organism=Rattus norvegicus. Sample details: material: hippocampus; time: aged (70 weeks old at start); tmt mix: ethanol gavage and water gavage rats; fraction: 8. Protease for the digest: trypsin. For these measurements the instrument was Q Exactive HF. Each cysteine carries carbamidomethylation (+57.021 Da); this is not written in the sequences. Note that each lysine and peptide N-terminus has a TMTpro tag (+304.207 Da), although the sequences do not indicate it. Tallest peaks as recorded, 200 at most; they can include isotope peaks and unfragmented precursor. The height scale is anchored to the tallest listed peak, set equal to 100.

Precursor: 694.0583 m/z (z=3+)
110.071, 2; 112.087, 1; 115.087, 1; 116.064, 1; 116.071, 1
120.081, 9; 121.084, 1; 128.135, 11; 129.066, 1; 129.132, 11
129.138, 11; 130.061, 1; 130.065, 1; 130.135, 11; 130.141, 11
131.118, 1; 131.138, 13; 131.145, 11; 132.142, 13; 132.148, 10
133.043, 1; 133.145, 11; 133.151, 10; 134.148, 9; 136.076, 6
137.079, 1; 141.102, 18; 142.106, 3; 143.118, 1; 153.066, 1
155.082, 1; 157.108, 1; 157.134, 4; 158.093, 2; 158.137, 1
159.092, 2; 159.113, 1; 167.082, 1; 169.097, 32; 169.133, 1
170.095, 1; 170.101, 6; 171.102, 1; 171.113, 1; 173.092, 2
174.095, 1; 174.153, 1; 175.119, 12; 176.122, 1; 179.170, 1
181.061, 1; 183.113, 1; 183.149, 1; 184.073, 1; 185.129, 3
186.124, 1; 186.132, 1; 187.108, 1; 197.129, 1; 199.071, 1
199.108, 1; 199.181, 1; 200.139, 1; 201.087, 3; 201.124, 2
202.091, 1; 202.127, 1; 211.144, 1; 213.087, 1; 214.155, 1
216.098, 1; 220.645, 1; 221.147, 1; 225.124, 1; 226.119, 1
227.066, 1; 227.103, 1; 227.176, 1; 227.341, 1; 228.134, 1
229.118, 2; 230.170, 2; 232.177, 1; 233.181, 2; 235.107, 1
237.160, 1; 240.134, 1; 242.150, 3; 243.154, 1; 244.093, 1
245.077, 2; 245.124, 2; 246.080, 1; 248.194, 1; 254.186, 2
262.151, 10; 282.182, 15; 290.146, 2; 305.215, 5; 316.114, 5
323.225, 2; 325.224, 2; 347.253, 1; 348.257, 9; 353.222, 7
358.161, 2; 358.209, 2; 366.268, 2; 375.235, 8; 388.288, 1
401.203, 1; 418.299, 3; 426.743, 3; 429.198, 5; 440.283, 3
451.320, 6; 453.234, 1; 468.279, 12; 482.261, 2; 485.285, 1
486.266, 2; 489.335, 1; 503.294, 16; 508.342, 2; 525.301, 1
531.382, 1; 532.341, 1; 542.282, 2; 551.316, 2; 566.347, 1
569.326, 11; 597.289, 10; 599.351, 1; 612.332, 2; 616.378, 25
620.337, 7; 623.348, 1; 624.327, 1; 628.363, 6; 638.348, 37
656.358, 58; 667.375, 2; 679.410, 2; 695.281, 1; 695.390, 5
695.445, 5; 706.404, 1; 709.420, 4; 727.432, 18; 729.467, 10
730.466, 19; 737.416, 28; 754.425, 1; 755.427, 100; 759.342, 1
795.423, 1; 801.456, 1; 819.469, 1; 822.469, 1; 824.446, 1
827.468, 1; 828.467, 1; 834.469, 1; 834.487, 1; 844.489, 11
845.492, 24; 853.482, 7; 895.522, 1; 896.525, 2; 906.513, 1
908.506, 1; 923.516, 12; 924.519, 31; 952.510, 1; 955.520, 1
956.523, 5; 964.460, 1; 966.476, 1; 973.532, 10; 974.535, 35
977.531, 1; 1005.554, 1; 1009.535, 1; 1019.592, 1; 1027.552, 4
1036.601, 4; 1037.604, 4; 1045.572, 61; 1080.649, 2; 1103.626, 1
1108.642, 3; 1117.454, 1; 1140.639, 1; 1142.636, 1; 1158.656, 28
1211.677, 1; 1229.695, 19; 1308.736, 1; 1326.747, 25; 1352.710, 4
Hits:
* YTSVPALAEDILQLSR, 0.99
Share of listed intensity explained: 64% | Backbone bonds with an ion: 14 of 15 | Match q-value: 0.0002 | Protein: Mitoguardin 2 (Miga2, A6JTY1) | Protein positions: 543-558 | Organism: Rattus norvegicus | Neutral mass: 2079.153 Da
Assigned peaks:
- 112.087: imm(R-NH3)
- 128.135: reporter ion
- 129.132: reporter ion
- 129.138: reporter ion
- 130.135: reporter ion
- 130.141: reporter ion
- 131.138: reporter ion
- 131.145: reporter ion
- 132.142: reporter ion
- 132.148: reporter ion
- 133.145: reporter ion
- 133.151: reporter ion
- 134.148: reporter ion
- 136.076: imm(Y)
- 137.079: imm(Y) isotope
- 141.102: int PA-CO
- 142.106: int PA-CO isotope
- 157.108: y1-H2O
- 157.134: int AL-CO
- 158.093: y1-NH3
- 158.137: int AL-CO isotope
- 159.113: int SV-CO
- 169.097: int PA
- 169.133: int VP-CO
- 170.101: int PA isotope
- 171.102: int PA 2nd isotope
- 173.092: int AE-CO
- 174.095: int AE-CO isotope
- 175.119: y1
- 176.122: y1 isotope
- 183.113: int LS-H2O
- 185.129: int AL
- 186.132: int AL isotope
- 187.108: int SV
- 197.129: int VP
- 199.181: int IL-CO
- 201.087: int AE
- 201.124: int LS
- 202.091: int AE isotope
- 202.127: int LS isotope
- 214.155: int LQ-CO
- 227.066: int ED-H2O
- 227.176: int IL
- 229.118: int DI
- 242.150: int LQ
- 243.154: int LQ isotope
- 245.077: int ED
- 245.124: y2-NH3
- 246.080: int ED isotope
- 262.151: y2
- 282.182: int PAL
- 305.215: whole tag
- 316.114: int AED
- 353.222: int PALA
- 358.161: int EDI
- 358.209: y3-NH3
- 375.235: y3
- 429.198: int LAED
- 440.283: a1
- 468.279: b1
- 482.261: int PALAE
- 485.285: y4-H2O
- 486.266: y4-NH3
- 503.294: y4
- 551.316: b2-H2O
- 569.326: b2
- 597.289: int PALAED
- 599.351: y5-NH3
- 616.378: y5
- 628.363: a3
- 638.348: b3-H2O
- 656.358: b3
- 727.432: a4
- 729.467: y6
- 737.416: b4-H2O
- 755.427: b4
- 827.468: y7-NH3
- 834.469: b5-H2O
- 844.489: y7
- 895.522: a6
- 923.516: b6
- 955.520: y8-H2O
- 973.532: y8
- 1027.552: y9-NH3
- 1036.601: b7
- 1037.604: b7 isotope